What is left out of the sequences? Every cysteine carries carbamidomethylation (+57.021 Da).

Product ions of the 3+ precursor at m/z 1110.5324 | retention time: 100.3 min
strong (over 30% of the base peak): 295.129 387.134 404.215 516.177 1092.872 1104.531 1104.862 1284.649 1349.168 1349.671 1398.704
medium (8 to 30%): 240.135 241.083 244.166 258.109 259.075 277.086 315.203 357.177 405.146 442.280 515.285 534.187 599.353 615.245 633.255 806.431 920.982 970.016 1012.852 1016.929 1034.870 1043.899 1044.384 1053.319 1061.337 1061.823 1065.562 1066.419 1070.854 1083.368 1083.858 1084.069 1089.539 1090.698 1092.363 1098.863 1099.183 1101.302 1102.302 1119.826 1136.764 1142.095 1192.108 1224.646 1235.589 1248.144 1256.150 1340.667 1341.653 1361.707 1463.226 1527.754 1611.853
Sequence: EM(+15.99)QEVEGQTDEVVLDHLHATAFQYTPLGR (0.90)
Modifications: oxidation on M2
Chemical formula: C144H221N39O50S
Theoretical neutral mass: 3328.5670 Da
Backbone bonds with an ion: 13 of 28
Order not fixed by the main ion series: E1-M2, T9-D10, E11-V12, V13-D15, H16-L17, A19-T25, P26-R29
Fragment ions:
- 258.11: int QE
- 259.08: b(2)-H2O
- 277.09: b(2)
- 357.18: int QEV
- 387.13: b(3)-H2O
- 405.15: b(3)
- 442.28: y(4)
- 516.18: b(4)-H2O
- 534.19: b(4)
- 615.25: b(5)-H2O
- 633.26: b(5)
- 806.43: y(14)++
- 970.02: y(17)++
- 1084.07: y(19)++
- 1104.53: prec-H2O+++
- 1104.86: prec-NH3+++
- 1192.11: y(21)++
- 1224.65: y(11)
- 1256.15: y(22)++
- 1284.65: y(23)++
- 1340.67: y(24)-NH3++
- 1349.17: y(24)++
- 1349.67: y(24)++ isotope
- 1361.71: y(12)
- 1398.70: y(25)++
- 1463.23: y(26)++
- 1611.85: y(14)

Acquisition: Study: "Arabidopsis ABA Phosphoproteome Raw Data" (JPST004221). Sampled organism(s): Arabidopsis thaliana. The study tracks how the Arabidopsis phosphoproteome responds to abscisic acid over time in shoots and roots. Two-week-old wild-type Col-0 seedlings were treated with 50 µM ABA for 0, 15, 30 and 90 min, with three independent biological replicates per condition. Recorded for this sample: strain: Col-0; genotype: wild type; material: shoot; treatment: abscisic acid (ABA); dose: 50 µM; time: 90 min; extract: phosphopeptide enrichment (HAMMOC). Peptides were produced with trypsin as the protease. Instrument and fragmentation method: Q Exactive, HCD.